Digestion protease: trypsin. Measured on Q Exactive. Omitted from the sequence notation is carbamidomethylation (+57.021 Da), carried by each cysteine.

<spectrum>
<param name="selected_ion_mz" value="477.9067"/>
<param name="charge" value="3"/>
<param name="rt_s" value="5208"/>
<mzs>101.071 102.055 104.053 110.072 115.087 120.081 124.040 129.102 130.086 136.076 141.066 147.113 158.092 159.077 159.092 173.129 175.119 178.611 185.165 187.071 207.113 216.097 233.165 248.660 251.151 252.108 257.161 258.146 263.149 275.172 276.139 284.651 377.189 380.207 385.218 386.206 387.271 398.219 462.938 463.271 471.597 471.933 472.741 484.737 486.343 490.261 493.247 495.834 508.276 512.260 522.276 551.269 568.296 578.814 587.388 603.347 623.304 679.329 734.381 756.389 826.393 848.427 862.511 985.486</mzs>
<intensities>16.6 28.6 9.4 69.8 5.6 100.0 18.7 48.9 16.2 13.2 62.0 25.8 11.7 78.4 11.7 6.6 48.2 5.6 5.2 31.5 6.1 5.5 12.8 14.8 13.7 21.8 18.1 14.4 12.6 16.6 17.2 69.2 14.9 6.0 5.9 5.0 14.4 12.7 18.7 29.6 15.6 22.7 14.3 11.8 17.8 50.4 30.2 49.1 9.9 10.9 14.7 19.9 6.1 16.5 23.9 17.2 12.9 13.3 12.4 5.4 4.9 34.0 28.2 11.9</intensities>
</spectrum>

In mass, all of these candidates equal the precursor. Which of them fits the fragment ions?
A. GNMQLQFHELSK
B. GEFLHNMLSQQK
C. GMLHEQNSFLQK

Choose B, GEFLHNMLSQQK.

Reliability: 99%
Assignments: {"imm(Q)": 101.071, "imm(E)": 102.055, "imm(M)": 104.053, "imm(H)": 110.072, "imm(F)": 120.081, "y1-18": 129.102, "y1-17": 130.086, "y1": 147.113, "a2": 159.077, "b2": 187.071, "y2-18": 257.161, "y2-17": 258.146, "y2": 275.172, "y3-18": 385.218, "y3-17": 386.206, "internal FLH": 398.219, "y8-17^2": 484.737, "y4": 490.261, "y8^2": 493.247, "internal FLHN": 512.260, "y5": 603.347, "y11-17^2": 679.329, "y6": 734.381, "y7": 848.427, "y8": 985.486}